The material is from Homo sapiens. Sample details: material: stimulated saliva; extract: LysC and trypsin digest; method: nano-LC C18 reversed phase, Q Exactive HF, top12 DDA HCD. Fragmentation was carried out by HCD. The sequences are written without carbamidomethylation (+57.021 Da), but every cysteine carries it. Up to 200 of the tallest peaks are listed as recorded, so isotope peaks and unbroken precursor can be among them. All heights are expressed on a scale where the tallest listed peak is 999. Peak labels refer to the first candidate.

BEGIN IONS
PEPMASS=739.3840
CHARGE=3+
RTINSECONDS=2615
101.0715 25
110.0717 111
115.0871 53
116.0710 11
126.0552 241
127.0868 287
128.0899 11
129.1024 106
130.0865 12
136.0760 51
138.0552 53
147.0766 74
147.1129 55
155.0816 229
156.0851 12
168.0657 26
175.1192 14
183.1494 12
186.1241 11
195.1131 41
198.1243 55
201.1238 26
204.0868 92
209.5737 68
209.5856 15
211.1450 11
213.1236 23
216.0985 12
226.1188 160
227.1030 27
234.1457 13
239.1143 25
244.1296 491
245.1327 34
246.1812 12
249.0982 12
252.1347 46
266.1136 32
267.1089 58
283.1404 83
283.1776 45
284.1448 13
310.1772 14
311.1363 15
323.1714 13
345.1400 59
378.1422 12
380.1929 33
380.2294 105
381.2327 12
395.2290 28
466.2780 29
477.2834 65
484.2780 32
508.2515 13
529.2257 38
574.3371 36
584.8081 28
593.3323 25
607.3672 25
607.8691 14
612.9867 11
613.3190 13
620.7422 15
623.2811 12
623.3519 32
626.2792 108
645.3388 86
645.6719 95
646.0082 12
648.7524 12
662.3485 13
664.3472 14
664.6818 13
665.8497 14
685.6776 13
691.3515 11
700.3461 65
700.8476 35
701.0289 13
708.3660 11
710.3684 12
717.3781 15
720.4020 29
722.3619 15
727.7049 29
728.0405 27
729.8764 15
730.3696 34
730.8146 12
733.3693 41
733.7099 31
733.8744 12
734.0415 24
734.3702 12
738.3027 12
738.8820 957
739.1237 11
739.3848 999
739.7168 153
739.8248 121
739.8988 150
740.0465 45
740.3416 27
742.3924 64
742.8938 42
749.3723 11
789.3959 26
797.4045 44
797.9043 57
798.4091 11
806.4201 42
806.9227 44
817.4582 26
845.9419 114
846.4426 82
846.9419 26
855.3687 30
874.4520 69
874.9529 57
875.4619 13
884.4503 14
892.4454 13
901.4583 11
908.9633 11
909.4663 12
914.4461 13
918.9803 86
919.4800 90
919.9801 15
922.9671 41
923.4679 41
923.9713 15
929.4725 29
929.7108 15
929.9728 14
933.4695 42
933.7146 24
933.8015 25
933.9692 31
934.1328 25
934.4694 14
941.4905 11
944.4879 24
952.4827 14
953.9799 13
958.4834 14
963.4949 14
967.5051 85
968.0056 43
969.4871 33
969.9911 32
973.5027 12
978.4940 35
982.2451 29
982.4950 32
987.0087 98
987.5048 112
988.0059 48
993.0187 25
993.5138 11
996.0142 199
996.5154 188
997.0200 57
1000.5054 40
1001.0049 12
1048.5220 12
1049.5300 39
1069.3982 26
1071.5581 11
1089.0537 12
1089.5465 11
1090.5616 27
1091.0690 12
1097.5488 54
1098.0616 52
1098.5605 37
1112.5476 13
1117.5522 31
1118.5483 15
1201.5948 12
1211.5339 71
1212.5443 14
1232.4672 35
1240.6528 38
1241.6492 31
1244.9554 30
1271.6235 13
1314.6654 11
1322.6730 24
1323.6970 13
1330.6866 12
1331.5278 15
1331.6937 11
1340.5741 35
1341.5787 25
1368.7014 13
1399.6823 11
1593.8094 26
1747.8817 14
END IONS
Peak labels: Imm-Q at 101.0715; y1 at 147.0766; a2 at 198.1243; b2 at 226.1188; y2-NH3 at 227.1030; y2 at 244.1296; y2 isotope at 245.1327; internal GPP at 252.1347; b3-NH3 at 266.1136; b3 at 283.1404; internal PGK at 283.1776; b3 isotope at 284.1448; internal PPQ at 323.1714; b4 at 380.1929; internal PPGK at 380.2294; internal PPGK isotope at 381.2327; internal PPPGK at 477.2834; internal PPQQG at 508.2515; internal PPPPGK at 574.3371; y6 at 623.3519; y19+++ at 645.3388; y19+++ isotope at 645.6719; y19+++ 2nd isotope at 646.0082; y20+++ at 664.3472; y20+++ isotope at 664.6818; b14++ at 700.3461; b14++ isotope at 700.8476; y7 at 720.4020; b7 at 733.3693; p+++ at 739.3848; p+++ isotope at 739.7168; p+++ 2nd isotope at 740.0465; y15++ at 742.3924; y15++ isotope at 742.8938; b16++ at 797.4045; y16-NH3++ at 797.9043; y16-NH3++ isotope at 798.4091; y16++ at 806.4201; y16++ isotope at 806.9227; y8 at 817.4582; b19-NH3++ at 914.4461; y18++ at 918.9803; y18++ isotope at 919.4800; y18++ 2nd isotope at 919.9801; b19++ at 922.9671; b19++ isotope at 923.4679; b19++ 2nd isotope at 923.9713; y19++ at 967.5051; y19++ isotope at 968.0056; b20-NH3++ at 978.4940; b20++ at 987.0087; b20++ isotope at 987.5048; b20++ 2nd isotope at 988.0059; y20++ at 996.0142; y20++ isotope at 996.5154; y20++ 2nd isotope at 997.0200; b11 at 1117.5522; b11 isotope at 1118.5483; b14 at 1399.6823
Candidate: PQGPPQQGGNRPQGPPPPGKPQ
Estimated confidence: almost certain
Formula: C96H150N32O29
Monoisotopic mass: 2215.1246 Da
Precursor error: +2.5 ppm
Share of listed intensity explained: 45%
Bond coverage: 12 of 21
Organism: Homo sapiens
Observed mass: 2215.130 Da
Order taken from the database: P1-Q2, P5-Q6, G8-R11, P12-G14, P17-G19